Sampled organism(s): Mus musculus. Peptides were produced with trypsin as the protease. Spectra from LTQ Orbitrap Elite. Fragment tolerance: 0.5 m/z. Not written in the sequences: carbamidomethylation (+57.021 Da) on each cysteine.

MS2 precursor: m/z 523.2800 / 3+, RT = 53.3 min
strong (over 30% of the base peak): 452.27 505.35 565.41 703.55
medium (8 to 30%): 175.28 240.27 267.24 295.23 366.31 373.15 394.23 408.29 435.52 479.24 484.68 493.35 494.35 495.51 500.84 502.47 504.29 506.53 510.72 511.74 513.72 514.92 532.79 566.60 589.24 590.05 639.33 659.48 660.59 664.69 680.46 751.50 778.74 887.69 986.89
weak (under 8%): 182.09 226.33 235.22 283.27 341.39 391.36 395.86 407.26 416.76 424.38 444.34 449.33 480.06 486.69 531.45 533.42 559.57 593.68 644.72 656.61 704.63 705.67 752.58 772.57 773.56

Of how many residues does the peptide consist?
The peptide has 12 residues.

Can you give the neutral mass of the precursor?
1566.818 Da, which is the difference m/z − 1.00728 multiplied by 3.

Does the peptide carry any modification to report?
No, none.

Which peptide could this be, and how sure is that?
QQKYEINVLYNR
Confidence in the match: confident

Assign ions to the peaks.
175.28  y1 +R
452.27  y3 +YN
565.41  y4 +L
283.27  y4^2
664.69  y5 +V
778.74  y6 +N
656.61  y10^2
395.86  b6^2
240.27  b2-NH3
531.45  b4-NH3
659.48  b5-H2O
772.57  b6-H2O
493.35  b8-H2O^2
566.60  y4+i

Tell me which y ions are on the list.
y1, y3, y4, y5, y6 and y10.